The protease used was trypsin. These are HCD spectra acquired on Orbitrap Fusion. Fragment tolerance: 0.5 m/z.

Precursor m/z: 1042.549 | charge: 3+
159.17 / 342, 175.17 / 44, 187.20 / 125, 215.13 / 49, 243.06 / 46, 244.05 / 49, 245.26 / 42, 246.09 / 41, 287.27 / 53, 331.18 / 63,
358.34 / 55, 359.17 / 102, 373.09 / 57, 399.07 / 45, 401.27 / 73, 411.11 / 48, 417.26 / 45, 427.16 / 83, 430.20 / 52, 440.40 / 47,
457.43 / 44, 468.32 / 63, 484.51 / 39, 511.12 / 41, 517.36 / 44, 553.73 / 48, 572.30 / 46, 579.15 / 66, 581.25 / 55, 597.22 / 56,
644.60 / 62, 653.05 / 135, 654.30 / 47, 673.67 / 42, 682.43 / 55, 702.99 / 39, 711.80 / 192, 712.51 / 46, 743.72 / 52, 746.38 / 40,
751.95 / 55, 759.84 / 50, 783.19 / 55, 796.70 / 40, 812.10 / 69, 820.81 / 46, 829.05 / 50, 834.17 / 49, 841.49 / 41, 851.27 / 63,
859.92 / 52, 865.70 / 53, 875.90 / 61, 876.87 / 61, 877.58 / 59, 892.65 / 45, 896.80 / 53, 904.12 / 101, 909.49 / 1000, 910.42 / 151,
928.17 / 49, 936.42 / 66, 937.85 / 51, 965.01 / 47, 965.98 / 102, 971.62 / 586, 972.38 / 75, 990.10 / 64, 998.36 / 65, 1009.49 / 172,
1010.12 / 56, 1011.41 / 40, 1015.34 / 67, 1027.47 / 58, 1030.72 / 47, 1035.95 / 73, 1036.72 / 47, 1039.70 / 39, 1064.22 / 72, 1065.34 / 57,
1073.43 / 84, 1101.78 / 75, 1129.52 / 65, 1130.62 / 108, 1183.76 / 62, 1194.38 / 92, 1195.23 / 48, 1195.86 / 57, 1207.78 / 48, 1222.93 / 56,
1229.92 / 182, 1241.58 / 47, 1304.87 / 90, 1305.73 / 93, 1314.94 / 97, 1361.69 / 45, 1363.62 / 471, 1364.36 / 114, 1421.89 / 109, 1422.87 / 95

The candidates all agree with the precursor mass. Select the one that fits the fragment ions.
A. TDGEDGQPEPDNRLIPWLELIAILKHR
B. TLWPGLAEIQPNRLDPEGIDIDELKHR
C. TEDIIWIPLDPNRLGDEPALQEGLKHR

Option: B; peptide: TLWPGLAEIQPNRLDPEGIDIDELKHR. Matching b and y ions: 7 for A, 20 for B and 8 for C.

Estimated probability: 99%
What each peak is: 159.17 [immonium W]; 175.17 [y1]; 187.20 [a2]; 215.13 [b2]; 401.27 [b3]; 440.40 [y3]; 682.43 [y5]; 711.80 [y12++]; 909.49 [y24+++]; 965.98 [b17++]; 971.62 [y25+++]; 1009.49 [y17++]; 1073.43 [y18++]; 1194.38 [y20++]; 1229.92 [y21++]; 1305.73 [y23-H2O++]; 1314.94 [y23++]; 1363.62 [y24++]; 1421.89 [y12]; 1422.87 [y12 13C]